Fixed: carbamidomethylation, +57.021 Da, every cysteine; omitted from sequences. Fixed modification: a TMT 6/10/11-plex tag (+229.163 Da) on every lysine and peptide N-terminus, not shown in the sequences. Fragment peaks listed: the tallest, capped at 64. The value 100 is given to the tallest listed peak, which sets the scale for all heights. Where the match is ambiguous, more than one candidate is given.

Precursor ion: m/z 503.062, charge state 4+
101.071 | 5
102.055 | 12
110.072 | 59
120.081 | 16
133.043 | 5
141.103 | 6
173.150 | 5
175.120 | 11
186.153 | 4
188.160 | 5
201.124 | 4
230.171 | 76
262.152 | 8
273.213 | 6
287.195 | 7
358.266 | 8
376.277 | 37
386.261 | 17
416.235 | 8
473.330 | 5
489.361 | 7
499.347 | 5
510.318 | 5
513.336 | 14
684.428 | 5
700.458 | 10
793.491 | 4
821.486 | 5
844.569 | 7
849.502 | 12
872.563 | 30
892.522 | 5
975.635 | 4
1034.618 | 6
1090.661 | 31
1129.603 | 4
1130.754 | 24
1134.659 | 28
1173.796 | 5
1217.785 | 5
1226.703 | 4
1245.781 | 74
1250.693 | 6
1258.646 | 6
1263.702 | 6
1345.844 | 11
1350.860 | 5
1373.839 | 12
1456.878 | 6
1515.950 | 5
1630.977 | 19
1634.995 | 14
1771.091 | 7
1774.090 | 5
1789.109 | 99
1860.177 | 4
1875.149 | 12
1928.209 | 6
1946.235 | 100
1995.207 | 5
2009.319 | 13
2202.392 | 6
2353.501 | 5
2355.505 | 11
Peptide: AKKDDQM[Oxidation]LK
Posterior probability: 99%
Monoisotopic mass: 2008.2162 Da
Share of listed intensity explained: 29%
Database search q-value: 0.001
Source protein: Importin subunit alpha-1 (KPNA2, P52292)
Residues: 41-49
Organism: Homo sapiens
Observed mass: 2008.219 Da
Order not shown by the fragments: A1-D4
Ions assigned:
101.071 | 5 imm(Q)
102.055 | 12 unknown
110.072 | 59 unknown
120.081 | 16 unknown
133.043 | 5 unknown
141.103 | 6 unknown
173.150 | 5 unknown
175.120 | 11 unknown
186.153 | 4 unknown
188.160 | 5 unknown
201.124 | 4 unknown
230.171 | 76 intact tag
262.152 | 8 unknown
273.213 | 6 a1
287.195 | 7 unknown
358.266 | 8 y1-H2O
376.277 | 37 y1
386.261 | 17 unknown
416.235 | 8 unknown
473.330 | 5 unknown
489.361 | 7 y2
499.347 | 5 unknown
510.318 | 5 unknown
513.336 | 14 unknown
684.428 | 5 unknown
700.458 | 10 y4-CH4SO
793.491 | 4 unknown
821.486 | 5 unknown
844.569 | 7 unknown
849.502 | 12 unknown
872.563 | 30 unknown
892.522 | 5 unknown
975.635 | 4 unknown
1034.618 | 6 unknown
1090.661 | 31 unknown
1129.603 | 4 unknown
1130.754 | 24 b4
1134.659 | 28 unknown
1173.796 | 5 unknown
1217.785 | 5 a5
1226.703 | 4 unknown
1245.781 | 74 b5
1250.693 | 6 unknown
1258.646 | 6 unknown
1263.702 | 6 unknown
1345.844 | 11 a6
1350.860 | 5 unknown
1373.839 | 12 b6
1456.878 | 6 b7-CH4SO
1515.950 | 5 unknown
1630.977 | 19 unknown
1634.995 | 14 unknown
1771.091 | 7 unknown
1774.090 | 5 unknown
1789.109 | 99 unknown
1860.177 | 4 unknown
1875.149 | 12 unknown
1928.209 | 6 unknown
1946.235 | 100 unknown
1995.207 | 5 unknown
2009.319 | 13 unknown
2202.392 | 6 unknown
2353.501 | 5 unknown
2355.505 | 11 unknown

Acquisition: Sample: Homo sapiens. Conditions of this sample: strain: iPSC line with NKX2-1 GFP and SFTPC tdTomato reporters; material: iPSC-derived alveolar epithelial type 2 cells; genotype: doxycycline-inducible KRAS G12D in AAVS1; extract: whole proteome; tmt mix: doxycycline vs vehicle. Proteins were cut into peptides with trypsin. Spectra were acquired on Q Exactive HF-X. Peaks come from MaxQuant's processed lists, in which most multiply charged fragments are given as 1+.